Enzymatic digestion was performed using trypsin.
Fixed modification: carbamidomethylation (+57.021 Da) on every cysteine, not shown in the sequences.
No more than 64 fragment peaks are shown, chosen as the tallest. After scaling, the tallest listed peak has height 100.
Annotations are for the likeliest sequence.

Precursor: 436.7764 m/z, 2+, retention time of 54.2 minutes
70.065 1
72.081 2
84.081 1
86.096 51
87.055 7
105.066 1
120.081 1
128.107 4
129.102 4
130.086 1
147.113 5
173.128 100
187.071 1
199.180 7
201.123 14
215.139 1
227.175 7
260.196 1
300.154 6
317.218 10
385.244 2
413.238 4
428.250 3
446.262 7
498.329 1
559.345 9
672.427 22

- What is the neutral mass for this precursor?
  Subtract 1.00728 from the m/z and multiply the result by 2: 871.538 Da.

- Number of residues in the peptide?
  Peptide length = 8 residues.

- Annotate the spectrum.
  84.081 imm. K-NH3, 86.096 imm. L/I, 129.102 y_1-H2O, 130.086 y_1-NH3, 147.113 y_1, 173.128 a_2, 187.071 int EG, 199.180 int IL-CO, 201.123 b_2, 227.175 int IL, 260.196 y_2, 300.154 int LEG, 317.218 y_3, 413.238 int LLEG, 428.250 y_4-H2O, 446.262 y_4, 559.345 y_5, 672.427 y_6

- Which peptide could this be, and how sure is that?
  SILLEGLK
Chance of being right: 0.99

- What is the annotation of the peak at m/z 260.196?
  That's y_2 at m/z 260.196, in other words the last 2 residues (LK), charge 1+.

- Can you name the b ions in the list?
  b2.